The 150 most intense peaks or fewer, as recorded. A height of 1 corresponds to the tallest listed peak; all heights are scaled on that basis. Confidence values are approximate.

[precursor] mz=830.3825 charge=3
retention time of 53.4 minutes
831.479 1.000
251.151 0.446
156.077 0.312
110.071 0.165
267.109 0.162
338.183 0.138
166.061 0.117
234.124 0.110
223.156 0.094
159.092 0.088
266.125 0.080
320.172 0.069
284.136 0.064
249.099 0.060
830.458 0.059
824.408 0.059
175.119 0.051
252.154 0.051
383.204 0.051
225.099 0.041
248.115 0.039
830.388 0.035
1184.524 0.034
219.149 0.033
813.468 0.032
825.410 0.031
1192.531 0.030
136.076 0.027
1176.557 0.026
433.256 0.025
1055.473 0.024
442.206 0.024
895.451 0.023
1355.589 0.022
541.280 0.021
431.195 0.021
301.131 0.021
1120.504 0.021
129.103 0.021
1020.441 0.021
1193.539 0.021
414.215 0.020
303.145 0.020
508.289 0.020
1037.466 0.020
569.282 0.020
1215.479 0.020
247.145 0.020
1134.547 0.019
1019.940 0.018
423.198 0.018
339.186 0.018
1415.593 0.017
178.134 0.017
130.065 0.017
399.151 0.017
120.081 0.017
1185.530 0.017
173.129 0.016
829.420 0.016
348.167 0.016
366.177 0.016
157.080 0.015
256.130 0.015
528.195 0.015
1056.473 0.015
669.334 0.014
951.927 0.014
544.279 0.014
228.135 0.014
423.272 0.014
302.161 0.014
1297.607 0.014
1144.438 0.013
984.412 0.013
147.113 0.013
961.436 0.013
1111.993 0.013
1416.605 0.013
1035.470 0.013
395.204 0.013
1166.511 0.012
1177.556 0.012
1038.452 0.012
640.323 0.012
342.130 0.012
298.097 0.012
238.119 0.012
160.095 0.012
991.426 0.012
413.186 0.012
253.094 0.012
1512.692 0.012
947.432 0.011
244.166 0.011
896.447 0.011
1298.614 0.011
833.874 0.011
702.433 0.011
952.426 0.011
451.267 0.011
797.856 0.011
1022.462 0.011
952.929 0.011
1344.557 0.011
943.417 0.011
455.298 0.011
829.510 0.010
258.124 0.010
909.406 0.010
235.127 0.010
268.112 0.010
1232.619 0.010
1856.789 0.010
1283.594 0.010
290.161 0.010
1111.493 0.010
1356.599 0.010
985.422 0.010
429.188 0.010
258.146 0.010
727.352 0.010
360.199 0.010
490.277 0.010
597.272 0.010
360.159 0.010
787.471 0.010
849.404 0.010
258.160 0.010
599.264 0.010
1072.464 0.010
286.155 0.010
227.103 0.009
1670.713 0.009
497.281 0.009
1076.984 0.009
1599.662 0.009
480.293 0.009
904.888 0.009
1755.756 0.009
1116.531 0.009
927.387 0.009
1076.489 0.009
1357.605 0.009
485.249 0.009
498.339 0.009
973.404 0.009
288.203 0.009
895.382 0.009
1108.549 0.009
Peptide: LHSLGPEDEGVYHC[Carbamidomethyl]APSAWVQH [almost certain]
Elemental formula: C110H157N31O34S; Calculated mass: 2488.1230 Da; Explained intensity: 55%; Bond coverage: 18 of 21; Source protein: Immunoglobulin superfamily member 8 (IGSF8, Q969P0); Order not fixed by the main ion series: L1-H2, P6-E7, E9-G10
Peak labels:
156.077  y1
284.136  y2
383.204  y3
569.282  y4
640.323  y5
727.352  y6
824.408  y7
895.451  y8
1055.473  y9
1192.531  y10
1355.589  y11
1755.756  y15
991.426  y17^2
1019.940  y18^2
1076.489  y19^2
251.151  b2
338.183  b3
451.267  b4
508.289  b5
849.404  b8
1035.470  b10
1134.547  b11
1297.607  b12
797.856  b14^2
266.125  y2-H2O
267.109  y2-NH3
366.177  y3-NH3
1037.466  y9-H2O
1038.452  y9-NH3
1111.493  y20-NH3^2
320.172  b3-H2O
433.256  b4-H2O
490.277  b5-H2O
1116.531  b11-H2O
951.927  b18-H2O^2
223.156  a2
423.272  a4
480.293  a5
830.388  p^3
225.099  HS internal
227.103  PE internal
228.135  VQ internal
238.119  APS-H2O internal
256.130  APS internal
258.124  AW internal
258.146  SLG internal
258.160  WV-CO internal
286.155  WV internal
298.097  HC[Carbamidomethyl] internal
301.131  YH internal
342.130  PED internal
395.204  HSLG internal
399.151  GPED internal
414.215  WVQ internal
442.206  PSAW internal
485.249  AWVQ internal
528.195  PEDEG internal
541.280  PSAWV internal
669.334  PSAWVQ internal
110.071  imm H
136.076  imm Y
159.092  imm W
157.080  y1 13C
160.095  imm W 13C
252.154  b2 13C
268.112  y2-NH3 13C
339.186  b3 13C
825.410  y7 13C
896.447  y8 13C
952.426  b18-H2O^2 13C
952.929  b18-H2O^2 13C2
1020.441  y18^2 13C
1056.473  y9 13C
1076.984  y19^2 13C
1111.993  y20-NH3^2 13C
1193.539  y10 13C
1298.614  b12 13C
1356.599  y11 13C
1357.605  y11 13C2

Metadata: Species sampled: Homo sapiens. For these spectra the fragmentation method was HCD.